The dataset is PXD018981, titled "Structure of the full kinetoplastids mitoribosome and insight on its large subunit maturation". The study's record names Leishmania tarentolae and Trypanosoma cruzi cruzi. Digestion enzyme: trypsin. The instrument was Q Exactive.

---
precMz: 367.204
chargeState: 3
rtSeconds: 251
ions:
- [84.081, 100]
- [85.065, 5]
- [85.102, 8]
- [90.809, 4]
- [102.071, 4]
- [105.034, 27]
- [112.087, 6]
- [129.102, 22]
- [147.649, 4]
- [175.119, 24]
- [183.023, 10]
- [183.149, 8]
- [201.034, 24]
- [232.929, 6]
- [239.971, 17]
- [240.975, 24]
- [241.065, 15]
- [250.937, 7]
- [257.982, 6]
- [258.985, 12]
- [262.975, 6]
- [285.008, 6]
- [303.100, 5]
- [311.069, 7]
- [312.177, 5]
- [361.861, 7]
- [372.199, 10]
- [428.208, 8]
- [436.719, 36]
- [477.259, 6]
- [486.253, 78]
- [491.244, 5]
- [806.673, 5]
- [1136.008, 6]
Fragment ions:
y1 +R: 175.119
y2 +H: 312.177
y6^2: 372.199
y7^2 +E: 436.719
y8^2 +V: 486.253
y7-17^2: 428.208
K-17 immonium: 84.081
R-17 immonium: 112.087
Call: KVESSRTHR (confidence 0.99)
Modifications: none
Formula: C44H78N18O15
Calculated mass: 1098.5894 Da
Bond coverage: 5 of 8
Measured neutral mass: 1098.590 Da